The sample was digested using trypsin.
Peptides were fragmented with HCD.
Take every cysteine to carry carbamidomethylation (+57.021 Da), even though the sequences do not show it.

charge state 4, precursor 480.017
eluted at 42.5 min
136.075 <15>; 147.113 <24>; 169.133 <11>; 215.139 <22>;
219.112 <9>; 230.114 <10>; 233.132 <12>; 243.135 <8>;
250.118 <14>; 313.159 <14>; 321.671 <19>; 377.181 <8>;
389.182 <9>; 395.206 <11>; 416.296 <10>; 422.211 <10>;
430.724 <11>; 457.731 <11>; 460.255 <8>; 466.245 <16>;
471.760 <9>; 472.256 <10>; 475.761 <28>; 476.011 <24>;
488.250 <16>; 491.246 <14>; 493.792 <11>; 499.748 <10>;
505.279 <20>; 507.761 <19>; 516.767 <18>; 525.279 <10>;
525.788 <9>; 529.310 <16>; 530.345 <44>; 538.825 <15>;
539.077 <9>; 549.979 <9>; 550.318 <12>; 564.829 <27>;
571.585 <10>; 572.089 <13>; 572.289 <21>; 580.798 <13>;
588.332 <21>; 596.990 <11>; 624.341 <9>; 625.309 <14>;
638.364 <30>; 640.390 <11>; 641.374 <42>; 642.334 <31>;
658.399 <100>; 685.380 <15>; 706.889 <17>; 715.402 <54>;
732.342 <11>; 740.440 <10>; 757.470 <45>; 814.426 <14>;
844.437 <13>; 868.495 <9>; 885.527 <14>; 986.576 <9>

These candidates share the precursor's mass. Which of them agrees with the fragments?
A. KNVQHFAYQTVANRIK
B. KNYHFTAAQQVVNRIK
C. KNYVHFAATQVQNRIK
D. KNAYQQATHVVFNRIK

(C)

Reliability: near certain, 99%
Peak annotations: immonium Y (136.075), y_1 (147.113), FA internal (219.112), TQ internal (230.114), b_5-NH3++ (313.159), b_5++ (321.671), NYV internal (377.181), b_3-NH3 (389.182), b_6++ (395.206), y_3 (416.296), b_7-NH3++ (422.211), b_7++ (430.724), b_8-NH3++ (457.731), b_8++ (466.245), parent-NH3++++ (475.761), parent-NH3++++ M+1 (476.011), b_4-NH3 (488.250), y_8++ (493.792), b_4 (505.279), b_9-H2O++ (507.761), b_9++ (516.767), y_9++ (529.310), y_4 (530.345), y_10++ (564.829), b_10-NH3++ (572.289), b_10++ (580.798), y_15+++ (596.990), b_5-NH3 (625.309), y_11++ (638.364), y_5-NH3 (641.374), b_5 (642.334), y_5 (658.399), y_12++ (706.889), y_6-NH3 (740.440), y_6 (757.470), y_7-NH3 (868.495), y_7 (885.527), y_8 (986.576)